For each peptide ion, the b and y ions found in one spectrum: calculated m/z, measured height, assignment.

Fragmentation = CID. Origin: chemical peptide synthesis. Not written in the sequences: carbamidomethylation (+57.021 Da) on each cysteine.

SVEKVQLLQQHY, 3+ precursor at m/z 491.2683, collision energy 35
160.074	2	y2++
182.081	1	y1
187.108	21	b2
222.626	1	b4++
272.160	1	b5++
316.150	3	b3
319.140	3	y2
444.245	1	b4
447.199	8	y3
465.246	1	y7++
514.780	1	y8++
543.314	2	b5
575.257	42	y4
577.332	2	b10++
578.827	10	y9++
643.349	100	y10++
645.862	6	b11++
671.372	9	b6
688.341	15	y5
692.883	4	y11++
784.456	25	b7
801.425	6	y6
897.540	2	b8
929.484	1	y7
1025.599	1	b9
1028.552	1	y8
1153.658	1	b10
1156.647	1	y9

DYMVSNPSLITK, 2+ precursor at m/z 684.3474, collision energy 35
248.160	17	y2
279.098	16	b2
361.245	15	y3
410.138	37	b3
430.248	10	y8++
474.329	8	y4
509.206	37	b4
545.302	23	y10++
596.238	14	b5
626.834	9	y11++
658.413	62	y6
710.281	17	b6
772.456	20	y7
807.334	4	b7
859.488	100	y8
894.366	6	b8
958.557	38	y9
1007.450	13	b9
1089.597	16	y10
1120.534	42	b10
1221.582	9	b11
1252.661	1	y11

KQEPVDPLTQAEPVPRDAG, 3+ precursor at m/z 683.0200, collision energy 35
193.605	1	b3++
242.132	2	b4++
257.161	1	b2
258.132	2	y5++
262.103	1	y3
349.179	1	b6++
356.193	15	y7++
386.203	5	b3
397.706	3	b7++
418.204	1	y4
454.248	4	b8++
456.233	4	y9++
483.256	4	b4
504.772	9	b9++
515.257	51	y5
520.262	8	y10++
568.801	13	b10++
570.786	12	y11++
582.325	18	b5
604.320	34	b11++
614.326	9	y6
627.328	15	y12++
668.841	98	b12++
675.854	5	y13++
697.352	11	b6
711.378	100	y7
717.367	7	b13++
733.368	5	y14++
766.901	70	b14++
794.404	4	b7
815.428	5	b15++
840.421	25	y8
893.478	9	b16++
895.950	5	y17++
907.488	11	b8
911.458	13	y9
950.992	14	b17++
959.979	21	y18++
986.510	2	b18++
1008.536	10	b9
1039.517	2	y10
1136.595	3	b10
1140.564	2	y11
1207.632	2	b11
1336.674	9	b12
1532.796	1	b14

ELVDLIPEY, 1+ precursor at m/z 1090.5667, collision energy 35
311.124	1	y2
342.202	2	b3
408.177	9	y3
457.229	3	b4
521.261	3	y4
570.313	20	b5
634.345	1	y5
683.397	100	b6
749.372	1	y6
780.450	1	b7
848.440	1	y7
909.493	6	b8
961.524	1	y8

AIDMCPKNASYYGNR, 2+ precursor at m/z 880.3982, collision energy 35
289.162	1	y2
300.155	7	b3
346.183	2	y3
408.691	1	b7++
431.196	3	b4
501.231	1	b9++
509.247	6	y4
536.762	2	y9++
585.289	14	y10++
591.227	5	b5
626.278	1	b11++
665.304	14	y11++
672.310	6	y5
688.279	1	b6
730.824	57	y12++
736.321	1	b13++
759.342	18	y6
788.338	28	y13++
793.342	1	b14++
816.374	5	b7
830.379	16	y7
844.880	2	y14++
930.417	3	b8
944.422	25	y8
1001.454	5	b9
1072.517	4	y9
1088.486	2	b10
1169.570	100	y10
1251.550	3	b11
1329.600	14	y11
1414.613	2	b12
1460.641	1	y12
1471.634	1	b13
1575.668	2	y13
1585.677	1	b14

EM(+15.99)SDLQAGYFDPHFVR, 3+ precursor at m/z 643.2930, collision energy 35
274.187	1	y2
277.085	2	b2
279.661	6	y4++
328.187	27	y5++
364.117	1	b3
385.701	24	y6++
421.256	6	y3
459.235	47	y7++
479.144	1	b4
540.767	17	y8++
558.315	2	y4
569.277	69	y9++
592.228	2	b5
604.796	100	y10++
655.367	12	y5
668.825	76	y11++
720.287	1	b6
754.312	1	b13++
770.394	4	y6
782.881	20	y13++
791.324	1	b7
826.397	65	y14++
827.846	12	b14++
848.345	2	b8
877.380	2	b15++
917.463	5	y7
1011.409	2	b9
1080.526	1	y8
1137.548	1	y9
1158.477	1	b10
1208.585	1	y10
1273.504	3	b11

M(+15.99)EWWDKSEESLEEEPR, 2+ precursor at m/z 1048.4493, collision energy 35
401.214	8	y3
463.165	28	b3
494.733	1	y8++
530.257	16	y4
559.254	1	y9++
619.245	1	b9++
649.244	9	b4
659.299	18	y5
662.761	1	b10++
666.818	6	y11++
719.303	1	b11++
764.271	22	b5
772.384	12	y6
817.371	13	y13++
848.346	1	b13++
859.416	49	y7
892.366	6	b6
910.410	90	y14++
912.867	4	b14++
961.393	5	b15++
974.932	8	y15++
979.398	8	b7
988.458	36	y8
1108.440	7	b8
1117.501	31	y9
1204.533	100	y10
1237.483	17	b9
1324.515	3	b10
1332.628	73	y11
1437.599	5	b11
1447.655	44	y12
1566.642	9	b12
1633.734	26	y13
1695.684	10	b13
1819.813	3	y14
1824.727	21	b14
1921.780	1	b15
1948.856	1	y15

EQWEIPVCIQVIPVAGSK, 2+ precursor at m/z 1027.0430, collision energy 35
291.166	1	y3
362.203	2	y4
444.188	1	b3
461.272	1	y5
506.314	1	y10++
558.325	22	y6
573.230	5	b4
586.329	1	y11++
635.863	1	y12++
671.409	6	y7
684.389	3	y13++
686.314	16	b5
740.931	3	y14++
770.477	2	y8
783.367	1	b6
882.436	2	b7
898.492	13	y16++
898.536	13	y9
962.522	1	y17++
1011.620	3	y10
1042.466	1	b8
1155.550	3	b9
1171.650	8	y11
1270.719	1	y12
1283.609	1	b10
1367.771	100	y13
1382.677	4	b11
1480.856	5	y14
1495.761	12	b12
1592.814	1	b13
1609.898	1	y15
1691.883	1	b14
1762.920	1	b15
1795.978	1	y16
1819.941	1	b16
1906.973	1	b17
1924.036	1	y17

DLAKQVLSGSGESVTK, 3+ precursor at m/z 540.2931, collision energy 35
217.634	1	y4++
229.118	8	b2
248.160	4	y2
282.155	2	y5++
300.155	3	b3
328.192	7	b6++
347.229	1	y3
354.182	6	y7++
382.693	9	y8++
384.734	42	b7++
426.209	22	y9++
428.250	29	b4
434.261	5	y4
456.761	5	b9++
500.277	31	b10++
528.788	100	b11++
532.285	6	y11++
556.309	2	b5
563.304	7	y5
593.309	4	b12++
596.314	1	y12++
620.325	27	y6
636.825	2	b13++
655.377	33	b6
660.362	5	y13++
686.359	16	b14++
695.880	27	y14++
707.357	18	y7
764.378	20	y8
768.461	24	b7
851.411	32	y9
855.493	6	b8
912.515	5	b9
964.495	1	y10
999.547	1	b10

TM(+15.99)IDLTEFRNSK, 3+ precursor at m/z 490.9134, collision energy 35
147.113	1	y1
234.145	1	y2
249.090	14	b2
326.182	11	y5++
348.188	1	y3
362.174	4	b3
390.704	2	y6++
441.227	8	y7++
477.201	3	b4
497.769	15	y8++
504.289	1	y4
555.283	35	y9++
562.276	1	b9++
590.285	3	b5
611.825	100	y10++
651.357	1	y5
662.814	1	b11++
685.343	21	y11++
691.333	1	b6
780.400	1	y6
820.376	1	b7
881.448	1	y7
967.444	1	b8
994.532	1	y8
1109.559	1	y9

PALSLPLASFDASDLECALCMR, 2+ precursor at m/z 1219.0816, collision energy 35
369.213	3	b4
466.190	11	y3
482.297	10	b5
579.274	11	y4
579.350	11	b6
650.311	8	y5
663.286	1	y11++
692.434	3	b7
763.471	8	b8
794.334	1	y13++
810.342	25	y6
837.850	1	y14++
850.503	4	b9
873.368	1	y15++
939.385	17	y7
978.437	53	y17++
997.572	4	b10
1034.979	6	y18++
1052.469	30	y8
1078.495	4	y19++
1112.599	21	b11
1167.495	19	y9
1170.555	3	y21++
1183.636	10	b12
1254.528	29	y10
1270.668	4	b13
1325.565	33	y11
1385.695	13	b14
1440.592	36	y12
1498.779	3	b15
1587.660	25	y13
1627.821	7	b16
1674.692	55	y14
1745.729	23	y15
1787.852	2	b17
1858.813	7	y16
1858.889	7	b18
1955.866	100	y17
1971.973	5	b19